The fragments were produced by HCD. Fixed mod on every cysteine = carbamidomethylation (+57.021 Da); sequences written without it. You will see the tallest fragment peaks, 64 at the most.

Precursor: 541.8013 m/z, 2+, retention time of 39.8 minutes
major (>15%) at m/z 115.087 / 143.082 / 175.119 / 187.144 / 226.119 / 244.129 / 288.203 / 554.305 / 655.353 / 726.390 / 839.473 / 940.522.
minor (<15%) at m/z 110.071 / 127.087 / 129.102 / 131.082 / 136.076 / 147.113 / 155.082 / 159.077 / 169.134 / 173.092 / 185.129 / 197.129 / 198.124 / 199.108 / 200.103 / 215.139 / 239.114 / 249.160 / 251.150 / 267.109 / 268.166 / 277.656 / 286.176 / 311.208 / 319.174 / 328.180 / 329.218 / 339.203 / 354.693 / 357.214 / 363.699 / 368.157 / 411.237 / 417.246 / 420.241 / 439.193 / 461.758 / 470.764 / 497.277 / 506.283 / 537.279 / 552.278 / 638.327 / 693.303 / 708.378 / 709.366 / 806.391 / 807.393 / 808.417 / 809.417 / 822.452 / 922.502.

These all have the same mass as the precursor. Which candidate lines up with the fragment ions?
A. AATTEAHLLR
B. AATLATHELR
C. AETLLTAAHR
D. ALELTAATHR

B, which is AATLATHELR.

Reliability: 0.99
Peaks accounted for: 175.119 [y1], 288.203 [y2], 417.246 [y3], 554.305 [y4], 655.353 [y5], 328.180 [y5^2+], 726.390 [y6], 363.699 [y6^2+], 839.473 [y7], 420.241 [y7^2+], 940.522 [y8], 470.764 [y8^2+], 506.283 [y9^2+], 143.082 [b2], 244.129 [b3], 357.214 [b4], 537.279 [y4-NH3], 638.327 [y5-NH3], 319.174 [y5-H2O^2+], 708.378 [y6-H2O], 709.366 [y6-NH3], 354.693 [y6-H2O^2+], 822.452 [y7-NH3], 411.237 [y7-H2O^2+], 461.758 [y8-H2O^2+], 497.277 [y9-H2O^2+], 226.119 [b3-H2O], 339.203 [b4-H2O], 115.087 [a2], 329.218 [a4], 155.082 [internal AT-H2O], 173.092 [internal AT], 185.129 [internal LA], 187.144 [internal TL-CO], 197.129 [internal TL-H2O], 215.139 [internal TL], 239.114 [internal TH], 267.109 [internal HE], 268.166 [internal ATL-H2O], 286.176 [internal ATL], 368.157 [internal THE], 439.193 [internal ATHE], 110.071 [imm H]